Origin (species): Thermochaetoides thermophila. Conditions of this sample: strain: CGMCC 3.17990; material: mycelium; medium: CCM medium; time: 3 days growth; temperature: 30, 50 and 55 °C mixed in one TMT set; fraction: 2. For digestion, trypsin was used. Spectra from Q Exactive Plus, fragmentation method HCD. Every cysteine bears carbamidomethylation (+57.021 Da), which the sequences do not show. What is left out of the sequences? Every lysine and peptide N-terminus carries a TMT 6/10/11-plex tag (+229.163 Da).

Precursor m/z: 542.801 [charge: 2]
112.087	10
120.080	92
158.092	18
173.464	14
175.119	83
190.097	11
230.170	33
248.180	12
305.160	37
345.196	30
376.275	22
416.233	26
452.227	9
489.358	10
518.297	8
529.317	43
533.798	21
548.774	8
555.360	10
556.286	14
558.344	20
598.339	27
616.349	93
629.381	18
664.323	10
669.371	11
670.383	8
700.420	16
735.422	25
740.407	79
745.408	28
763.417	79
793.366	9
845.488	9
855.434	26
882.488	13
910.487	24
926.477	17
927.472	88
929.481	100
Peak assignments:
ion	m/z
b4	616.349
F immonium	120.080
y1	175.119
b5	763.417
y6	740.407
b3	529.317
y2-NH3	305.160
intact tag	230.170
b1	345.196
b5-H2O	745.408
b4-H2O	598.339
b2	416.233
a5	735.422
b6	910.487
prec-H2O 2+	533.798
y1-NH3	158.092
y4	556.286
a6	882.488
y5	669.371
R-NH3 immonium	112.087
y3-NH3	452.227
Proposed sequence: DALSFFR
Confidence: 99%
Modified residues: only the fixed ones | Calculated monoisotopic mass: 1083.5916 Da | Taxon: Chaetomium thermophilum | Observed mass: 1083.587 Da | Order taken from the database: none